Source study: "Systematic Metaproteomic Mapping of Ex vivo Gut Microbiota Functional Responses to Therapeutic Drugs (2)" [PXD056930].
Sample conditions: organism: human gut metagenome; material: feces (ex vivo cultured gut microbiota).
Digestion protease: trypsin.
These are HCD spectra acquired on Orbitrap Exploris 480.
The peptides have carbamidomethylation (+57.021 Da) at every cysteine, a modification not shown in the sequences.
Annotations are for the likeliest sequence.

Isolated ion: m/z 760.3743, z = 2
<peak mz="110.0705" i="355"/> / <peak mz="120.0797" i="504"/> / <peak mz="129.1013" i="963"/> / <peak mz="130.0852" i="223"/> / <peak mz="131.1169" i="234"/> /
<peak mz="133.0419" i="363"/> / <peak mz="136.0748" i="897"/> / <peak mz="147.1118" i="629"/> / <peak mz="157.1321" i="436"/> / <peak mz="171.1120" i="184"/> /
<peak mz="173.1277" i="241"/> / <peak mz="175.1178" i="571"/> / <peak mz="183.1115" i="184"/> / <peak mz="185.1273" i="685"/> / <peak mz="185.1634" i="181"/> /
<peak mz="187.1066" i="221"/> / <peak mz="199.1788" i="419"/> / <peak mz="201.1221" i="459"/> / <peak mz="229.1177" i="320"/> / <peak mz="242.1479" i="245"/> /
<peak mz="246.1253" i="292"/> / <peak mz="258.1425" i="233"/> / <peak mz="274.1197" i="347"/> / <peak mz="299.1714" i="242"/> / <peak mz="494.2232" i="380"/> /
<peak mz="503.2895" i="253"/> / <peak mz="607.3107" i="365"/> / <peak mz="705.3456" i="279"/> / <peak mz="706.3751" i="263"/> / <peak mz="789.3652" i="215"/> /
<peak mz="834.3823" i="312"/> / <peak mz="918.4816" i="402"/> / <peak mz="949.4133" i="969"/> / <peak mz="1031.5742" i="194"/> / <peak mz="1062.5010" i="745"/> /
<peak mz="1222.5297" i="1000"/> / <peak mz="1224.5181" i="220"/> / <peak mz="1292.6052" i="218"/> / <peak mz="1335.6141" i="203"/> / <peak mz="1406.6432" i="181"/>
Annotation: 133.0419 imm. C(cam), 157.1321 a2, 175.1178 y1, 185.1273 b2, 503.2895 y4, 705.3456 y6, 834.3823 y7, 949.4133 y8, 1062.5010 y9, 1222.5297 y10, 1335.6141 y11, 1406.6432 y12
Best hit: IAICLDESDQSLR
Confidence: 99%
Mods: only the fixed ones | Theoretical neutral mass: 1518.7348 Da | Error: -0.5 ppm | Explained intensity: 38% | Cleavages seen: 9 of 12 | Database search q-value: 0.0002 | Order taken from the database: S8-D9, Q10-L12